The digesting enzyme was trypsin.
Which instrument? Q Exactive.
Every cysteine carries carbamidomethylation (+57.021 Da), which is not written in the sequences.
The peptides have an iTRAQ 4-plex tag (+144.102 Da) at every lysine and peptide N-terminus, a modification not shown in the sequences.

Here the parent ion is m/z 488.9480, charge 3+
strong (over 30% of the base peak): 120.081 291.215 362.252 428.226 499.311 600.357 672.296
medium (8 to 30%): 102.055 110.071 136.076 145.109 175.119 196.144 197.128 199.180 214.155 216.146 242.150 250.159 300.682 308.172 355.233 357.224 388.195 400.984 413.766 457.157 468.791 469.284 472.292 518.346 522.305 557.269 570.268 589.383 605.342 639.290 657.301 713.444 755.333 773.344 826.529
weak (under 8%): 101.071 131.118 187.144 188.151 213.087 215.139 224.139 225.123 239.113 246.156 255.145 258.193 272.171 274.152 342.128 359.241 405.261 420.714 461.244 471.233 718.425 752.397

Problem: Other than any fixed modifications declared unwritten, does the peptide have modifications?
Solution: No, none to report.

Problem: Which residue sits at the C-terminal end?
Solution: It is arginine (R).

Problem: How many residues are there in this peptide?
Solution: A total of 11 residues.

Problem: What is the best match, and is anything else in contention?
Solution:
- LFLAEFQSIPR [0.99]

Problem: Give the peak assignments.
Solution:
120.081: imm F
145.109: whole tag
175.119: y1
518.346: b3
472.292: y4
102.055: imm E
589.383: b4
405.261: b2
272.171: y2
258.193: b1
255.145: y2-NH3
718.425: b5
101.071: imm Q

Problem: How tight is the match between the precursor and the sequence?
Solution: Calculation gives m/z 488.9492, hence an error of -2.5 ppm.

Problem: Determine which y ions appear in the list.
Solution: y1, y2 and y4.

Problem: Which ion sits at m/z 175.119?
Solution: The ion at m/z 175.119 is y1, corresponding to the last residue (R), charge 1+.